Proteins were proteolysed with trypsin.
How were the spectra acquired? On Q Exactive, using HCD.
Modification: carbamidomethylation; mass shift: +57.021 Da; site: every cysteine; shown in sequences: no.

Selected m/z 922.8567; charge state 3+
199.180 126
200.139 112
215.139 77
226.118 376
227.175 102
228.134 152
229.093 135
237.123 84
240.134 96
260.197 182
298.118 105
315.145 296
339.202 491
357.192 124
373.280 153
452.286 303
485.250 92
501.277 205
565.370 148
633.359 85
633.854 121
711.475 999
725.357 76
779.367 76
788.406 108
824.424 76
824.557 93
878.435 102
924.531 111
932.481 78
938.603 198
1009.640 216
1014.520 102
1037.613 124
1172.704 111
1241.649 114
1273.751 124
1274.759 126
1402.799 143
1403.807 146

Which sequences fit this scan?
GLWQKPTLLNNVETYANIPQIILK
Probability correct: 99%

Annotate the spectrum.
199.180: int(LL-CO); 200.139: int(LN-CO); 215.139: int(TL); 226.118: int(PQ); 227.175: int(LL); 228.134: int(LN); 229.093: int(NN); 260.197: y2; 315.145: int(WQ); 339.202: int(IPQ); 357.192: b3; 373.280: y3; 452.286: int(IPQI); 485.250: b4; 565.370: int(PQIIL); 633.359: b11^2; 711.475: y6; 824.557: y7; 924.531: b8; 938.603: y8; 1009.640: y9; 1037.613: b9; 1172.704: y10; 1273.751: y11; 1274.759: y11 13C; 1402.799: y12; 1403.807: y12 13C

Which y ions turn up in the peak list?
y2, y3, y6, y7, y8, y9, y10, y11 and y12.

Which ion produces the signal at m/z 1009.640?
The peak at m/z 1009.640 is the ion y9, which here means the last 9 residues (ANIPQIILK), charge 1+.

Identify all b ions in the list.
b3, b4, b8, b9 and b11.